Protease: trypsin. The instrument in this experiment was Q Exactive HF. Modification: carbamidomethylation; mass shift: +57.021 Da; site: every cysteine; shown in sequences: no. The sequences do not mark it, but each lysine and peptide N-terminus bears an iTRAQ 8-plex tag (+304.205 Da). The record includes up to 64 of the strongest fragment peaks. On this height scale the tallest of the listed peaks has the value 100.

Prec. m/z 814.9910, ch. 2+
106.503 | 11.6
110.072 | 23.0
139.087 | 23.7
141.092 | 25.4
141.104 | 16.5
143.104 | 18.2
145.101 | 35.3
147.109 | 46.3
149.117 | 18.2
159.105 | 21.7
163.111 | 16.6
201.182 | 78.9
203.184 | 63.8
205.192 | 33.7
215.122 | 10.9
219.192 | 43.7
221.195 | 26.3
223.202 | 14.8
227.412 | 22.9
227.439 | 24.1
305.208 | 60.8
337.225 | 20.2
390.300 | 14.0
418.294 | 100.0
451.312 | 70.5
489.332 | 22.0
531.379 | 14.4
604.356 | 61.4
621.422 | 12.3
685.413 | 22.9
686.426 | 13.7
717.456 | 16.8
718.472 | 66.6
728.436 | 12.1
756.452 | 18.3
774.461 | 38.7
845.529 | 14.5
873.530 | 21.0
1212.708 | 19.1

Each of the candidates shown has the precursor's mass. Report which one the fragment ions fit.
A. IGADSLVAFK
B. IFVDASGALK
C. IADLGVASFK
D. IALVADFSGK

C
b and y ion matches: 2 for A, 2 for B, 8 for C and 3 for D.

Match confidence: 99%
Identified fragments:
y1 451.31
y3 685.41
y4 756.45
b1 418.29
b2 489.33
b3 604.36
b5 774.46
b6 873.53
a1 390.30
a6 845.53